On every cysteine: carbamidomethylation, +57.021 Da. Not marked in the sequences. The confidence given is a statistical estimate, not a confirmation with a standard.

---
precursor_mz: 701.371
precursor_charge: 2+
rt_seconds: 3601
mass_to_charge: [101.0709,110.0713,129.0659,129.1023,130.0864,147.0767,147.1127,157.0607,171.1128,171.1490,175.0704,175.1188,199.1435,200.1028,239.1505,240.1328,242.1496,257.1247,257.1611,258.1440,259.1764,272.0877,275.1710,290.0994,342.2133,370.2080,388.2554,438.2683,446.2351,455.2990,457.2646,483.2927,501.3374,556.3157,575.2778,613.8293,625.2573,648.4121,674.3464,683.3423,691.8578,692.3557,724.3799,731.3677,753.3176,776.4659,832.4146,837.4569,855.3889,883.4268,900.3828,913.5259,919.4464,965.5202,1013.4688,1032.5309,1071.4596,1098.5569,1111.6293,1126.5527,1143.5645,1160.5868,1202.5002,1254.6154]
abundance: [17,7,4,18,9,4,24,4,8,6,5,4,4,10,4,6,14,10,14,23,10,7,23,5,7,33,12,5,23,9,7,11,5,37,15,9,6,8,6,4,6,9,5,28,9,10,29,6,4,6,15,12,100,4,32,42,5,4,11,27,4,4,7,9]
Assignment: LGAQISTGVEPSSR (prob. 99%)
Mods: none
Elemental formula: C58H100N18O22
Share of listed intensity explained: 49%
Bond coverage: 10 of 13
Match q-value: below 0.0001
Explained peaks:
immonium Q	101.0709
int(GA)	129.0659
b2	171.1128
y1	175.1188
int(AQ)	200.1028
int(TGV-H2O)	240.1328
b3	242.1496
int(GAQ)	257.1247
int(TGV)	258.1440
a4	342.2133
b4	370.2080
y4	446.2351
a5	455.2990
b5	483.2927
y5	575.2778
y6	674.3464
y7	731.3677
y8	832.4146
y9	919.4464
y10	1032.5309
y11-NH3	1143.5645
y11	1160.5868
Probable second peptide in the scan: SSDPTHQFLIQK (2+), giving y1 147.1127, b2 175.0704, y2 275.1710, b3 290.0994, y3 388.2554, y4 501.3374, b6 625.2573, b7 753.3176, y6 776.4659, b8 900.3828, y7 913.5259, b9 1013.4688, y9 1111.6293, b10 1126.5527, b11 1254.6154

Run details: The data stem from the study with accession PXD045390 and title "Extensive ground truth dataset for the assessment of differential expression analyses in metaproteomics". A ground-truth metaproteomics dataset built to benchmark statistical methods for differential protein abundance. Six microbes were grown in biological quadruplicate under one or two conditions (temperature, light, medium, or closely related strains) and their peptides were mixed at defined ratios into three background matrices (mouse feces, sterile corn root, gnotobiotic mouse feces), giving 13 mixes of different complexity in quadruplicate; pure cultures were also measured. The proteins had been digested by trypsin. Fragment spectra were generated by HCD and measured on Orbitrap Exploris 480.